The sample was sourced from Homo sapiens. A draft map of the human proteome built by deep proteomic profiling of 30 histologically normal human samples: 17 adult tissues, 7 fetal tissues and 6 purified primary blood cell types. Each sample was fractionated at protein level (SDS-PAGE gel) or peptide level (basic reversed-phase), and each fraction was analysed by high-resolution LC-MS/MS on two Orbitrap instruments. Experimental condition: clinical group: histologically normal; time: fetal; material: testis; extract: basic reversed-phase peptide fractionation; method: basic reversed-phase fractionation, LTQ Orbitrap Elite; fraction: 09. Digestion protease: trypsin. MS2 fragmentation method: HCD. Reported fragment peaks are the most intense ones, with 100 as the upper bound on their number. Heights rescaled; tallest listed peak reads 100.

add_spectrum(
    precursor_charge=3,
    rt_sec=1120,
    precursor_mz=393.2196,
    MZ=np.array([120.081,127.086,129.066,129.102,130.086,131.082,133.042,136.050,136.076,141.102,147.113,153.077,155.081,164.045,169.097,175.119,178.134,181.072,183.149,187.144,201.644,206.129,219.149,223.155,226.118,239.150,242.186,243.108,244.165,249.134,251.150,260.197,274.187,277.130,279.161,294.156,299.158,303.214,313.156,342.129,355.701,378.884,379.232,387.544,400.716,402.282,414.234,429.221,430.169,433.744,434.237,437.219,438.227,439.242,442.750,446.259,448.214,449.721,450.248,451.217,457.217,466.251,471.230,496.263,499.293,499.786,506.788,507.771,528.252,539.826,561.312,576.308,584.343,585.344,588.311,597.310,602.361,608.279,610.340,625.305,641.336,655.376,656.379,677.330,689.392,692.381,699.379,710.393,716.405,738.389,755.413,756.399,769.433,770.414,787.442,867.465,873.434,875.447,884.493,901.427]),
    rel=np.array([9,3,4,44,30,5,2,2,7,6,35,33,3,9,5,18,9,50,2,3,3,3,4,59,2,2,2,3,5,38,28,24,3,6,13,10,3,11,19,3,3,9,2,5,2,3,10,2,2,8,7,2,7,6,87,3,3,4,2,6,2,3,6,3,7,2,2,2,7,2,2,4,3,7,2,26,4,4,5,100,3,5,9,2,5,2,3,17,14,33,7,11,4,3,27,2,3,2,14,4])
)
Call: (carb)-HIPANRGEIK
Probability: 99%
Modifications: carbamylation on the N-terminus; Molecular formula: C50H84N18O15; Monoisotopic mass: 1176.6364 Da; Error: +0.5 ppm; Intensity explained: 51%; Bond coverage: 8 of 9; Protein match: La-related protein 1 (LARP1, Q6PKG0); Location: 280-289; Taxon: Homo sapiens; Measured neutral mass: 1176.637 Da
Fragment annotation: 129.10 [y1-H2O+], 130.09 [y1-NH3+], 147.11 [y1+], 153.08 [a1+], 181.07 [b1+], 242.19 [y2-H2O+], 260.20 [y2+], 294.16 [b2+], 387.54 [precursor-NH3+++], 433.74 [y8-H2O++], 434.24 [y8-NH3++], 439.24 [internal PANR], 442.75 [y8++], 446.26 [y4+], 451.22 [b8-NH3++], 457.22 [internal NRGE], 496.26 [internal PANRG], 499.29 [y9++], 602.36 [y5+], 625.31 [internal PANRGE], 699.38 [y6-NH3+], 716.41 [y6+], 769.43 [y7-H2O+], 770.41 [y7-NH3+], 787.44 [y7+], 867.47 [y8-NH3+], 884.49 [y8+], 901.43 [b8-NH3+]